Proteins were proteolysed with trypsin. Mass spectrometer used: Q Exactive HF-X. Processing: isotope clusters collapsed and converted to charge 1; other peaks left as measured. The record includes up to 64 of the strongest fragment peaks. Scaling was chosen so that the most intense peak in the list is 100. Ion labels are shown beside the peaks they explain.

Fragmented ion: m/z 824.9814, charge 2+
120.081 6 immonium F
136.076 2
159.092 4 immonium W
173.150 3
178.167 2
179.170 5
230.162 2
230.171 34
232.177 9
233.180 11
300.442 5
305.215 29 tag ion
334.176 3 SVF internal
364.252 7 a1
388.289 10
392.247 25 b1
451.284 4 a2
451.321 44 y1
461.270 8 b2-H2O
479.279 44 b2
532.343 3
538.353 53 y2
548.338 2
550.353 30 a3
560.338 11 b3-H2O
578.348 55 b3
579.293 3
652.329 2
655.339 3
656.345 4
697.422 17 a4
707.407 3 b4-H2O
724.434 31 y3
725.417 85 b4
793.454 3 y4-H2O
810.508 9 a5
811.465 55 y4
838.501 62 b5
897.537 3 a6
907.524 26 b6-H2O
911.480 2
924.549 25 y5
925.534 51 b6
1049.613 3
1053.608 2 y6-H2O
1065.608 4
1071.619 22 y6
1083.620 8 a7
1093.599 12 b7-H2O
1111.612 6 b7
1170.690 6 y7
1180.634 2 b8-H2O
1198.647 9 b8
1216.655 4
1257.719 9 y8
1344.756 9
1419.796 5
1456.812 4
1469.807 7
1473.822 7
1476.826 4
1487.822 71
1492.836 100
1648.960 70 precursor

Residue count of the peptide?
Number of residues: 9.

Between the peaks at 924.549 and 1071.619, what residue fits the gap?
Observed difference: 147.070. Matching residue: phenylalanine (F). Residue mass: 147.068.

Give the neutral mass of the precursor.
The expression (m/z − 1.00728) × 2 evaluates to 1647.948 Da.

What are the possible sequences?
(+304.21)-SSVFLSWSK(+304.21) 0.99

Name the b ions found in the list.
b1, b2, b3, b4, b5, b6, b7 and b8.

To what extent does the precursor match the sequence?
Error in ppm: +0.1 (calculated m/z 824.9813).

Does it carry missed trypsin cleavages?
There are none.

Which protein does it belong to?
Titin (TTN, Q8WZ42), residues 23779 to 23787.